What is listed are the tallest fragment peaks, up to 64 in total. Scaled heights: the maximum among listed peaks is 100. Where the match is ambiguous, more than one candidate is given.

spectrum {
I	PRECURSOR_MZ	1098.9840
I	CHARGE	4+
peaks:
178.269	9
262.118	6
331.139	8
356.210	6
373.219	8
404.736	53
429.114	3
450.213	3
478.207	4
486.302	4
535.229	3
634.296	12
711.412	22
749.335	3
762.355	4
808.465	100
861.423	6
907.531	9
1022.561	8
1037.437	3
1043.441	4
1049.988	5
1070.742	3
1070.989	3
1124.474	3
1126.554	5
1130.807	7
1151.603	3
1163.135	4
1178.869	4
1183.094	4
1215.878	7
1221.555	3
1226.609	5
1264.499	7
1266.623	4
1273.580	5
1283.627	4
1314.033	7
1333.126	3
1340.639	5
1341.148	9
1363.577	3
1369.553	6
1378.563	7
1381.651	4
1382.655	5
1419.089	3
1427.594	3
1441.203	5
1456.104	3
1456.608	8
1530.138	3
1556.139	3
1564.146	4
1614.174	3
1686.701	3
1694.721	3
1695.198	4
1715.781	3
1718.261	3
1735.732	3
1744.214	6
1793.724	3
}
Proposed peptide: no reliable match

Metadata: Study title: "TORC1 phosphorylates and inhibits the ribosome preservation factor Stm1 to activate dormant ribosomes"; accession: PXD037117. The study's record names Saccharomyces cerevisiae and Homo sapiens. Conditions of this sample: extract: phosphopeptides (Fe(III)-IMAC enrichment). Tandem mass spectra were obtained on Orbitrap Fusion Lumos.